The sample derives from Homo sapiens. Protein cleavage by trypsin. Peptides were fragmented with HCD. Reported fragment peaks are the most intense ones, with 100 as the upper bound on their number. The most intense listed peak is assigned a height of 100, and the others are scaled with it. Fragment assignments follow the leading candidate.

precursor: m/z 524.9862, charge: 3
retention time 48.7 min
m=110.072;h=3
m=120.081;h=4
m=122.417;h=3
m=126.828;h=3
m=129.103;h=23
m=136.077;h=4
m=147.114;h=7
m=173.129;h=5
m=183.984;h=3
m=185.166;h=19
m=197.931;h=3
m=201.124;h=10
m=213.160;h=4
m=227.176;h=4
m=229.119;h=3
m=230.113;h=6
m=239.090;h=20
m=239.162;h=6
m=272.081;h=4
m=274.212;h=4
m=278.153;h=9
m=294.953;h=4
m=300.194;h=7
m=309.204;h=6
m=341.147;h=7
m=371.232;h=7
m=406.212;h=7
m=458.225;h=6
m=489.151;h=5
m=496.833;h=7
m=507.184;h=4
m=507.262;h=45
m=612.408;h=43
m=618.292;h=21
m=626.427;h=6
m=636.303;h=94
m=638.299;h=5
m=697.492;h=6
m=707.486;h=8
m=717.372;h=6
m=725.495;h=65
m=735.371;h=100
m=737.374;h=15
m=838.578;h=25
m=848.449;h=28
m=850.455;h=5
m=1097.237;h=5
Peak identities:
735.371,y6
636.303,y5
725.495,b7
507.262,y4
612.408,b6
848.449,y7
838.578,b8
129.103,y1-H2O
618.292,y5-H2O
185.166,int(LV-CO)
201.124,int(SL)
278.153,y2
707.486,b7-H2O
406.212,y3
371.232,int(SLVA)
300.194,int(SLV)
147.114,y1
458.225,int(VETQ)
230.113,int(TQ)
173.129,int(SL-CO)
227.176,int(LL)
213.160,int(LV)
229.119,int(VE)
Best candidate: IKSLVALLVETQMK, 99%
Mods: none | Chemical formula: C71H129N17O20S | Monoisotopic mass: 1571.9321 Da | Mass error: +3.0 ppm | Measured neutral mass: 1571.937 Da | Order not fixed by the main ion series: I1-A6